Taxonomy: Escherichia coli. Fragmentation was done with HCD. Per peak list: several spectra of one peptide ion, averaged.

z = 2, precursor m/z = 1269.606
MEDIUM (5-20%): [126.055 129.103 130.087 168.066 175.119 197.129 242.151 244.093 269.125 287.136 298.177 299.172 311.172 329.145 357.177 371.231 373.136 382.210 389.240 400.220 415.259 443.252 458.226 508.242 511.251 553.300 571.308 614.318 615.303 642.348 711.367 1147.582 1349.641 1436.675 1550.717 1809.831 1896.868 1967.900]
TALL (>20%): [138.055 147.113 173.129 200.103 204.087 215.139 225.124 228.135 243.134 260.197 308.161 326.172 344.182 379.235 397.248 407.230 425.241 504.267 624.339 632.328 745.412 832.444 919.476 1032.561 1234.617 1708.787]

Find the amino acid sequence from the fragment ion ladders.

The 2+ precursor at m/z 1269.606 corresponds to a neutral mass of 2537.197 Da.

y ladder, read from the C-terminal end, beginning with water plus a proton (19.018):
y1 147.113: +128.095 = K
y2 260.197: +113.084 = L/I
y3 389.240: +129.043 = E
y4 504.267: +115.027 = D
y5 632.328: +128.061 = Q
y6 745.412: +113.084 = L/I
y7 832.444: +87.032 = S
y8 919.476: +87.032 = S
y9 1032.561: +113.085 = L/I
y10 1147.582: +115.021 = D
y11 1234.617: +87.035 = S
y12 1349.641: +115.024 = D
y13 1436.675: +87.034 = S
y14 1550.717: +114.042 = N
y16 1708.787: +158.070 = a mass that would fit A + S, or G + T
y17 1809.831: +101.044 = T
y18 1896.868: +87.037 = S
y19 1967.900: +71.032 = A
Whole peptide (MH+) minus the last y ion: 570.30 = an open gap

In the b series, reading runs from the N-terminus and begins at a proton (1.007):
b2 243.134: +242.127 = a mass that would fit E + L/I, or K + N
b3 344.182: +101.048 = T
b4 443.252: +99.070 = V
b5 571.308: +128.056 = Q
b6 642.348: +71.040 = A

What the steps support is <242.127>TVQAST<158.070>NSDSDLSSLQDELK; they leave the rest open. I and L are not distinguished.

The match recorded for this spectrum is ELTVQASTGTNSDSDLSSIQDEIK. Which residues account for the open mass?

The gap of 242.127 is EL, calculated 242.127.
The gap of 158.070 is GT, calculated 158.069.
The whole peptide comes to 2537.198 Da, against 2537.197 measured.

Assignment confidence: very strong
Fragment annotation: 129.10 y1-H2O; 130.09 y1-NH3; 147.11 y1; 200.10 int. QA; 215.14 a2; 225.12 b2-H2O; 228.14 int. VQ; 242.15 int. IQ; 243.13 b2; 244.09 int. QD; 260.20 y2; 269.13 int. QAS-H2O; 287.14 int. QAS; 299.17 int. VQA; 326.17 b3-H2O; 344.18 b3; 357.18 int. IQD; 371.23 y3-H2O; 373.14 int. QDE; 389.24 y3; 400.22 int. TVQA; 415.26 a4; 425.24 b4-H2O; 443.25 b4; 504.27 y4; 553.30 b5-H2O; 571.31 b5; 614.32 y5-H2O; 615.30 y5-NH3; 624.34 b6-H2O; 632.33 y5; 642.35 b6; 711.37 b7-H2O; 745.41 y6; 832.44 y7; 919.48 y8; 1032.56 y9; 1147.58 y10; 1234.62 y11; 1349.64 y12; 1436.68 y13; 1550.72 y14; 1708.79 y16; 1809.83 y17; 1896.87 y18; 1967.90 y19